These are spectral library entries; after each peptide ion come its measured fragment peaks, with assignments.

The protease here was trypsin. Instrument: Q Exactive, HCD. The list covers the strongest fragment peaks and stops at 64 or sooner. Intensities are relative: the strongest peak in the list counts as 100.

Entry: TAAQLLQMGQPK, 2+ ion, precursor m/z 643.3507
685.378 <100>
633.815 <58>
801.430 <48> (y7+)
646.353 <44>
173.092 <42> (b2+)
244.166 <40> (y2+)
1042.557 <36>
427.182 <35>
914.512 <34> (y8+)
101.072 <27> (immonium Q)
175.119 <26>
521.782 <26>
200.103 <25>
143.118 <25>
688.343 <24> (y6+)
145.097 <24> (a2+)
345.225 <21>
560.286 <20> (y5+)
759.436 <20>
129.103 <18> (y1-H2O+)
833.401 <18>
169.134 <18>
813.436 <17>
575.313 <17>
226.083 <16>
120.081 <16>
284.124 <16>
429.246 <15> (y4+)
244.129 <15> (b3+)
908.468 <15>
217.137 <15>
213.087 <13>
1040.489 <13>
342.092 <12>
349.160 <12>
136.076 <12>
372.188 <12> (b4+)
242.150 <11>
278.089 <11>
722.369 <11>
671.317 <11> (y6-NH3+)
377.157 <11>
485.273 <11> (b5+)
721.360 <10>
932.475 <10>
781.388 <10>
261.156 <10>
313.188 <10> (internal AQL)
244.093 <10>
830.472 <9>
909.460 <9>
147.113 <9> (y1+)
1113.604 <9> (y10+)
446.178 <9>
183.076 <9>
926.530 <8>
810.437 <8>
288.203 <8>
157.133 <8>
104.053 <8> (immonium M)
945.509 <8>
681.323 <8>
341.109 <8>
438.160 <8>
Match confidence: secure

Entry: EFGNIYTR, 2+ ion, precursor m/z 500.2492
439.230 <100> (y3+)
723.378 <71> (y6+)
231.113 <62>
249.124 <62> (a2+)
276.167 <56> (y2+)
552.314 <40> (y4+)
259.108 <39> (b2-H2O+)
120.081 <34> (immonium F)
385.151 <29>
706.353 <28> (y6-NH3+)
175.119 <27> (y1+)
86.097 <23> (immonium L/I)
240.135 <18>
172.072 <17> (internal GN)
430.173 <15> (b4-H2O+)
402.177 <14>
543.257 <14> (b5-H2O+)
498.235 <13>
666.356 <13> (y5+)
102.055 <11> (a1+)
611.350 <10>
127.051 <10>
449.214 <9>
562.299 <8>
277.120 <7> (b2+)
70.066 <7>
84.045 <7> (immonium E-H2O)
870.452 <6> (y7+)
96.872 <5>
288.134 <5>
136.076 <5> (immonium Y)
403.159 <5>
422.203 <5> (y3-NH3+)
649.328 <5> (y5-NH3+)
403.201 <5>
72.082 <5>
144.077 <5> (internal GN-CO)
676.860 <4>
186.091 <4>
285.156 <4> (internal GNI)
515.262 <4>
259.139 <4> (y2-NH3+)
734.349 <4>
482.733 <4>
443.254 <4>
276.101 <4>
421.217 <4> (y3-H2O+)
431.160 <4> (b4-NH3+)
661.297 <4>
200.140 <4>
385.255 <4>
316.128 <3> (b3-H2O+)
389.186 <3>
427.213 <3> (y7-NH3++)
276.661 <3> (y4++)
482.236 <3>
87.056 <3> (immonium N)
80.375 <3>
204.102 <2>
265.118 <2> (internal YT)
70.030 <2>
723.248 <2>
129.103 <2>
473.723 <2>
Match confidence: secure

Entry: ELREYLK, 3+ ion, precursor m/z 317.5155
86.097 <100> (immonium L/I)
136.076 <62> (immonium Y)
147.113 <60> (y1+)
197.129 <54>
129.102 <42> (y1-H2O+)
345.700 <39> (y5-H2O++)
130.086 <38> (y1-NH3+)
84.045 <34> (immonium E-H2O)
84.082 <33> (immonium K-NH3)
381.225 <33> (b3-H2O+)
510.268 <30> (b4-H2O+)
260.197 <28> (y2+)
102.056 <21> (a1+)
321.172 <19>
482.272 <13>
354.706 <13> (y5++)
403.208 <13>
120.081 <12>
419.233 <12>
70.066 <12>
314.167 <12>
402.243 <10> (y6-H2O++)
112.087 <9> (immonium R-NH3)
72.082 <8>
175.119 <8>
191.116 <8> (b3-H2O++)
641.337 <8>
504.278 <8>
169.134 <7>
225.124 <7> (b2-H2O+)
534.296 <7> (y4-H2O+)
359.241 <7>
544.288 <7>
562.298 <6> (internal LREY)
141.066 <6>
673.333 <6> (b5-H2O+)
110.072 <5>
185.103 <5>
242.187 <5> (y2-H2O+)
157.134 <5>
129.066 <5>
288.204 <5>
249.160 <5>
423.261 <5> (y3+)
279.824 <5>
411.249 <5> (y6++)
516.296 <5>
391.192 <5>
336.693 <4>
286.152 <4> (internal RE)
157.108 <4>
268.497 <4>
370.707 <4>
488.283 <4>
375.698 <4>
655.321 <4>
143.118 <3>
241.639 <3>
431.203 <3>
130.602 <3> (y2++)
387.270 <3>
101.108 <3> (immonium K)
219.149 <3>
249.123 <3>
Match confidence: secure

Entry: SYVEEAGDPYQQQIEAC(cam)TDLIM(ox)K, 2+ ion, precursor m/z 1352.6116
1853.880 <100> (y15+)
1096.502 <57> (y9+)
967.460 <44> (y8+)
851.342 <39> (b8+)
294.148 <37> (y2+)
927.443 <36> (y15++)
1816.983 <36>
2025.935 <34> (y17+)
896.423 <31> (y7+)
1209.589 <31> (y10+)
1465.702 <29> (y12+)
1337.644 <27> (y11+)
1789.880 <26> (y15-CH4SO+)
1923.974 <25>
608.256 <24> (b5+)
679.294 <22> (b6+)
407.234 <21> (y3+)
1593.768 <21> (y13+)
251.103 <20> (b2+)
350.172 <20> (b3+)
479.213 <20> (b4+)
1230.653 <18>
2080.079 <17>
520.316 <16> (y4+)
2079.103 <15>
736.411 <15>
1311.648 <14>
661.281 <14> (b6-H2O+)
1968.911 <13> (y16+)
590.245 <13> (b5-H2O+)
1032.509 <13> (y9-CH4SO+)
833.316 <13>
2096.979 <13> (y18+)
1448.670 <12> (y12-NH3+)
635.346 <12> (y5+)
1111.455 <12> (b10+)
502.178 <12>
358.162 <12> (internal VEE)
1969.883 <12>
1978.930 <11>
1320.617 <11> (y11-NH3+)
229.118 <11> (internal VE)
601.247 <11>
1334.608 <11>
1608.726 <11> (b14+)
1495.633 <11> (b13+)
1567.757 <10>
1367.576 <10> (b12+)
1175.620 <10>
1344.113 <10>
1980.999 <10>
2081.054 <10>
758.386 <10> (internal PYQQQI)
1576.735 <10> (y13-NH3+)
1239.509 <10> (b11+)
1335.637 <9>
1836.847 <9> (y15-NH3+)
903.463 <9> (y8-CH4SO+)
484.169 <9>
645.299 <9> (internal PYQQQ)
389.181 <9> (internal PYQ)
887.425 <9>
1048.989 <9> (y18++)
1145.600 <8>
Match confidence: secure

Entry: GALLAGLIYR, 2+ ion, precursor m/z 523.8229
86.097 <100> (immonium L/I)
692.410 <64> (y6+)
242.150 <52> (b3+)
621.373 <46> (y5+)
805.493 <28> (y7+)
120.081 <18>
197.129 <18>
175.119 <13> (y1+)
446.754 <12>
313.187 <11>
215.139 <11>
199.181 <9> (internal LL-CO)
355.234 <8> (b4+)
451.267 <7> (y3+)
320.124 <7>
327.239 <7> (a4+)
227.175 <7> (internal LL)
177.102 <6>
892.500 <6>
159.092 <6>
338.183 <6> (y2+)
129.066 <6> (b2+)
101.072 <5> (a2+)
129.103 <5>
564.352 <5> (y4+)
201.124 <5>
285.192 <5>
398.276 <4> (a5+)
185.129 <4> (internal AL)
136.076 <4> (immonium Y)
667.389 <4>
786.333 <4>
157.134 <4> (internal AL-CO)
143.118 <4> (internal GL-CO)
663.363 <4>
268.166 <4>
225.124 <4>
102.056 <3>
84.045 <3>
170.060 <3>
381.252 <3>
76.935 <3>
200.103 <3>
426.272 <3> (b5+)
503.298 <3>
321.157 <3> (y2-NH3+)
205.097 <3>
84.082 <3>
601.389 <3>
226.119 <3>
859.486 <3>
918.575 <3> (y8+)
514.823 <3>
110.072 <2>
214.155 <2> (a3+)
171.113 <2> (internal GL)
662.367 <2>
417.248 <2>
115.087 <2>
130.065 <2>
310.212 <2>
104.053 <2>
560.810 <2>
169.134 <2>
Match confidence: secure